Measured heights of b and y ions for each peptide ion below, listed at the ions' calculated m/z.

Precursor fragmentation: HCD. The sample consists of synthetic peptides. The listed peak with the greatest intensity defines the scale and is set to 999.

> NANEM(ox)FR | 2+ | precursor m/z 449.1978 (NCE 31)
175.1190 638 y1
186.0873 598 b2
300.1302 63 b3
322.1874 276 y2
356.6578 71 y5++
392.1763 104 y6++
429.1729 32 b4
469.2228 192 y3
598.2654 474 y4
712.3083 999 y5
723.2767 116 b6
783.3454 134 y6

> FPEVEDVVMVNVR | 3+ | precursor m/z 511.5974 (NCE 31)
175.1190 192 y1
244.1530 50 y4++
245.1284 70 b2
274.1874 49 y2
309.6732 39 y5++
374.1711 57 b3
388.2303 328 y3
466.2551 27 y8++
487.2987 589 y4
602.2820 70 b5
618.3392 999 y5
693.3583 3 y12++
717.3090 376 b6
717.4076 164 y6
816.3774 179 b7
816.4760 13 y7
915.4458 59 b8
931.5030 3 y8
1046.4863 13 b9
1060.5455 2 y9

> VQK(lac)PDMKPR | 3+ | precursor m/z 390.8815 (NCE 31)
136.5895 8 y2++
175.1190 200 y1
228.1343 280 b2
266.1572 569 y4++
272.1717 785 y2
323.6707 21 y5++
372.1971 836 y6++
400.2667 227 y3
428.2504 218 b3
450.2364 16 b7++
472.2551 961 y7++
525.3031 2 b4
531.3072 382 y4
536.2844 145 y8++
640.3301 34 b5
646.3341 218 y5
743.3868 999 y6
943.5030 12 y7

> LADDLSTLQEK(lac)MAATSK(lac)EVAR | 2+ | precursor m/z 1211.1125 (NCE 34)
175.1190 539 y1
185.1284 208 b2
246.1561 285 y2
300.1554 224 b3
345.2245 206 y3
415.1823 703 b4
474.2671 210 y4
528.2664 131 b5
674.3832 194 y5
716.3461 88 b7
761.4152 403 y6
829.4302 69 b8
862.4629 709 y7
933.5000 699 y8
1004.5371 932 y9
1135.5776 999 y10
1335.6937 889 y11
1464.7363 864 y12
1592.7948 918 y13
1705.8789 432 y14
1806.9266 260 y15
1893.9586 356 y16

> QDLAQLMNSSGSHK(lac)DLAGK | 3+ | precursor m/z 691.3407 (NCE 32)
147.1128 495 y1
204.1343 938 y2
244.0928 999 b2
275.1714 506 y3
357.1768 620 b3
388.2554 421 y4
420.7323 157 y7++
428.2140 447 b4
464.2484 70 y8++
492.7591 91 y9++
503.2824 226 y5
536.2751 209 y10++
556.2725 123 b5
579.7911 323 y11++
636.8126 523 y12++
669.3566 33 b6
702.3328 819 y13++
703.3985 293 y6
758.8748 490 y14++
800.3971 23 b7
822.9041 103 y15++
840.4574 252 y7
858.4227 425 y16++
914.4400 17 b8
914.9647 137 y17++
927.4894 218 y8
963.4547 38 b18++
972.4782 44 y18++
984.5109 360 y9
1001.4720 16 b9
1071.5430 364 y10
1088.5040 14 b10
1158.5750 282 y11
1272.6179 308 y12
1403.6583 160 y13
1516.7424 38 y14
1569.7325 3 b14

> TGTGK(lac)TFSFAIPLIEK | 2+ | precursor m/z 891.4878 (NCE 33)
147.1128 49 y1
159.0764 50 b2
260.1241 33 b3
276.1554 138 y2
317.1456 18 b4
389.2395 144 y3
502.3235 34 y4
517.2617 65 b5
599.3763 999 y5
618.3093 18 b6
712.4603 84 y6
765.3777 17 b7
783.4974 97 y7
852.4098 9 b8
930.5659 77 y8
1017.5979 157 y9
1070.5153 30 b10
1164.6664 148 y10
1183.5994 23 b11
1265.7140 183 y11
1465.8301 16 y12
1522.8516 12 y13